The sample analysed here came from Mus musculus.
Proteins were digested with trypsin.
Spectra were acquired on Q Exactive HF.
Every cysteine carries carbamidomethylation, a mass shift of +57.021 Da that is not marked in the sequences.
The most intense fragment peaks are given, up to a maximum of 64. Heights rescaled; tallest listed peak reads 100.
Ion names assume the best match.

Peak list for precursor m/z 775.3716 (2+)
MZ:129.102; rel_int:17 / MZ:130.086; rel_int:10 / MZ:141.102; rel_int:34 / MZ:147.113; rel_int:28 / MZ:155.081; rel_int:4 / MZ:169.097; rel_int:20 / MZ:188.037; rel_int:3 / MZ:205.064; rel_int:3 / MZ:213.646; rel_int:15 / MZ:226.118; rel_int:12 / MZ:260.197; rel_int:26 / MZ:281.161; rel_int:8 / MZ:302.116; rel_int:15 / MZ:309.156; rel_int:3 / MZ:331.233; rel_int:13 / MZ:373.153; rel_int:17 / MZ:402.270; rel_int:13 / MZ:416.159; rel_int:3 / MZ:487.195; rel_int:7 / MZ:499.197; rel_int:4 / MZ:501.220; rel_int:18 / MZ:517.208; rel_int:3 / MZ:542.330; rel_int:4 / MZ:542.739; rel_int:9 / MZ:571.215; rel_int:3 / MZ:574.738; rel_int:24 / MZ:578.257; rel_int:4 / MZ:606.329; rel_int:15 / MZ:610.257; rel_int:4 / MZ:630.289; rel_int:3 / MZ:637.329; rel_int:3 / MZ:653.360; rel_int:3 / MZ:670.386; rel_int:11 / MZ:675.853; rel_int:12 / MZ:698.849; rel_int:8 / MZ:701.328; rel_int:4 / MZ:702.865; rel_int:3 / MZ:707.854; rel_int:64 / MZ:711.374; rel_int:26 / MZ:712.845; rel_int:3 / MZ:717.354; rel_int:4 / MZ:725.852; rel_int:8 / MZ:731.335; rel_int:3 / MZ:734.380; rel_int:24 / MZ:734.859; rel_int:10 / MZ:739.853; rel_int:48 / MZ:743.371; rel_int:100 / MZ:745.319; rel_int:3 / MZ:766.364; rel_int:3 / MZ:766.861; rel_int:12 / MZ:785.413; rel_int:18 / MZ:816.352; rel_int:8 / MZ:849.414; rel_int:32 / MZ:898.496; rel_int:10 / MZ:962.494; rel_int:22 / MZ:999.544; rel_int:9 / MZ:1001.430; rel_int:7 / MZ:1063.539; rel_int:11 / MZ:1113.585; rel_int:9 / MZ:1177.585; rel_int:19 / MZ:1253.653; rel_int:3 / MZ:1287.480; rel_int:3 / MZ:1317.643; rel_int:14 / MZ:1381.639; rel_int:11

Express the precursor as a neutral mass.
By the relation M = (m/z − 1.00728) × 2, M is 1548.729 Da.

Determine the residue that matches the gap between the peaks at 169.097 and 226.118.
The distance between the peaks is 57.021, which fits the residue mass of glycine (G), 57.021.

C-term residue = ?
K = lysine.

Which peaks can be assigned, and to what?
147.113  y(1) +K
260.197  y(2) +L
331.233  y(3) +A
402.270  y(4) +A
606.329  y(6) +GM(+15.99)
734.380  y(7) +Q
849.414  y(8) +D
962.494  y(9) +I
1063.539  y(10) +T
1177.585  y(11) +N
1381.639  y(13) +GM(+15.99)
739.853  y(14)++ +P
169.097  b(2) +AP
226.118  b(3) +G
373.153  b(4) +M(+15.99)
487.195  b(5) +N
701.328  b(7) +TI
816.352  b(8) +D
1001.430  b(10) +QG
129.102  y(1)-H2O
130.086  y(1)-NH3
542.330  y(6)-CH4SO
670.386  y(7)-CH4SO
717.354  y(7)-NH3
785.413  y(8)-CH4SO
898.496  y(9)-CH4SO
999.544  y(10)-CH4SO
1113.585  y(11)-CH4SO
1317.643  y(13)-CH4SO
707.854  y(14)-CH4SO++
731.335  y(14)-NH3++
309.156  b(4)-CH4SO
571.215  b(6)-NH3
637.329  b(7)-CH4SO
141.102  a(2)
743.371  prec-CH4SO++
766.364  prec-H2O++
766.861  prec-NH3++
155.081  internal-PG
205.064  internal-GM(+15.99)
302.116  internal-PGM(+15.99)
416.159  internal-PGM(+15.99)N
517.208  internal-PGM(+15.99)NT
630.289  internal-PGM(+15.99)NTI

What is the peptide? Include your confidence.
APGM(+15.99)NTIDQGM(+15.99)AALK
Estimated confidence: almost certain, 99%
Other candidates: none close

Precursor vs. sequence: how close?
Calculated m/z: 775.3711; error: +0.7 ppm.

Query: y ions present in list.
y1, y2, y3, y4, y6, y7, y8, y9, y10, y11, y13 and y14.

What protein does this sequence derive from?
YTH domain-containing family protein 2 (Ythdf2, Q91YT7), residues 179 to 193.